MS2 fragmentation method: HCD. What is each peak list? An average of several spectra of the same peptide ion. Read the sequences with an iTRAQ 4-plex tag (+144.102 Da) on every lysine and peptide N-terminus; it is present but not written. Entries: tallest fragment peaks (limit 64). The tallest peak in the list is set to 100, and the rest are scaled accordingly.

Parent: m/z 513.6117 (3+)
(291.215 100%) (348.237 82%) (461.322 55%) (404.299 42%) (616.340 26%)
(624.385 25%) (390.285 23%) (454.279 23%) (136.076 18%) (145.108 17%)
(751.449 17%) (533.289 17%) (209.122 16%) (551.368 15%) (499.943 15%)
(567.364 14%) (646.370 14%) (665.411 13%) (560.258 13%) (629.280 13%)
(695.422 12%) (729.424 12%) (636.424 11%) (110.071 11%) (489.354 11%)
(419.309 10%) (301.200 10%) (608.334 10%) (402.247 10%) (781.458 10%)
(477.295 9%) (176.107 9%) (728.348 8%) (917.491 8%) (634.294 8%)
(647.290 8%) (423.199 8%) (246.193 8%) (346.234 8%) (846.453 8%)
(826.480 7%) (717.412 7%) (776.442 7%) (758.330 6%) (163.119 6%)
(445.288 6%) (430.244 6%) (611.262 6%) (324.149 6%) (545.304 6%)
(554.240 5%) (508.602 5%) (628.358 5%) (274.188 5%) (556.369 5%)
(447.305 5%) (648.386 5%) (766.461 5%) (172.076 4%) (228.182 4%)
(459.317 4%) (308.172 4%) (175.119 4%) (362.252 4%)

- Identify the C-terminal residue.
  The residue is lysine (K).

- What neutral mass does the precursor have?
  In daltons, 1537.813, from (m/z − 1.00728) × 3.

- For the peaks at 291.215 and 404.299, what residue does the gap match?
  Peak-to-peak difference 113.084; matches leucine or isoleucine (L/I), residue mass 113.084.

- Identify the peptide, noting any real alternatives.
  YHDSVQNFLK [firm]

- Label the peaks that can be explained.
  110.071 imm. H | 136.076 imm. Y | 145.108 cleaved tag | 274.188 y1-17 | 291.215 y1 | 308.172 b1 | 324.149 b4^2 | 404.299 y2 | 551.368 y3 | 560.258 b3 | 629.280 b4-18 | 647.290 b4 | 648.386 y4-17 | 665.411 y4 | 728.348 b5-18 | 776.442 y5-17